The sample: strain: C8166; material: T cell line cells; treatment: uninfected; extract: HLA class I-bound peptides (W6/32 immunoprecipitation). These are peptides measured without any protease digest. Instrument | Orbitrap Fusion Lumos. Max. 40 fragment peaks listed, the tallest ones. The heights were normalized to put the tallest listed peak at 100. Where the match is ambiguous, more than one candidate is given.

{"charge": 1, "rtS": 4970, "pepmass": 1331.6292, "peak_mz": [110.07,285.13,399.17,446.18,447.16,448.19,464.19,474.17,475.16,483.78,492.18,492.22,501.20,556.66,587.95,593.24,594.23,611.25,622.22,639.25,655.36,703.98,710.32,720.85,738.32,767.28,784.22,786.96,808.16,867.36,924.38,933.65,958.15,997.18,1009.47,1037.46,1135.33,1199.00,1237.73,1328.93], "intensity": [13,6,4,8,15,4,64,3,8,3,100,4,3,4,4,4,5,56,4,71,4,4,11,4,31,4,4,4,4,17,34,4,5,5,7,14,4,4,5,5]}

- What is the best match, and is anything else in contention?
  (pyro)-QENHFVEGLLY - 99%

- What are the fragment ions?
  110.07 (H immonium); 285.13 (internal HF); 399.17 (internal NHF); 464.19 (a(4)+); 492.18 (b(4)+); 611.25 (a(5)+); 622.22 (b(5)-NH3+); 639.25 (b(5)+); 710.32 (a(6)+); 738.32 (b(6)+); 867.36 (b(7)+); 924.38 (b(8)+); 1009.47 (a(9)+); 1037.46 (b(9)+)